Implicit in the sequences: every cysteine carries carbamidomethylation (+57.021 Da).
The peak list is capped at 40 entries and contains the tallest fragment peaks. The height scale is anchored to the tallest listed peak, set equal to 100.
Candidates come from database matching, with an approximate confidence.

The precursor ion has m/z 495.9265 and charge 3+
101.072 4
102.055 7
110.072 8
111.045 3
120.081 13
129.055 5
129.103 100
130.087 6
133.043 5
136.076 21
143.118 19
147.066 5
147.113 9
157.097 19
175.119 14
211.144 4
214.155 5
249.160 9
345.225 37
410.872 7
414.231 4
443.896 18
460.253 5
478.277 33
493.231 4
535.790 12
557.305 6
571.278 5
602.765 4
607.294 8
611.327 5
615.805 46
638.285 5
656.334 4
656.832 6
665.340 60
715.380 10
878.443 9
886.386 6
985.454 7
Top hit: GVVCDKRNPN(+0.98)GIR
ID confidence: very strong, 99%
Calculated monoisotopic mass: 1484.7518 Da
Error: +3.9 ppm
Share of listed intensity explained: 70%
Bond coverage: 9 of 12
Measured neutral mass: 1484.758 Da
Order taken from the database: G1-V2, R7-N8, G11-I12
Assignments: 129.103 [a_2] | 665.340 [y_11++] | 615.805 [y_10++] | 345.225 [y_3] | 478.277 [y_8++] | 157.097 [b_2] | 443.896 [y_11+++] | 175.119 [y_1] | 535.790 [y_9++] | 607.294 [y_10-NH3++] | 410.872 [y_10+++] | 656.832 [y_11-NH3++] | 557.305 [y_5] | 571.278 [b_10++] | 460.253 [y_4] | 133.043 [imm C(cam)] | 656.334 [b_12++] | 414.231 [y_7++]

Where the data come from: The sample derives from Homo sapiens. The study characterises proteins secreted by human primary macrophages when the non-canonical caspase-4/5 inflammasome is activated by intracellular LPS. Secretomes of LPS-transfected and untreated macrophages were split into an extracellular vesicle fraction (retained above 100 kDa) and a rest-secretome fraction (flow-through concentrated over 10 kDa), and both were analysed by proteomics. Recorded for this sample: material: macrophage secretome; strain: primary macrophages; method: LC-MS/MS, Q Exactive. The protease used was trypsin. Fragmentation was carried out by HCD.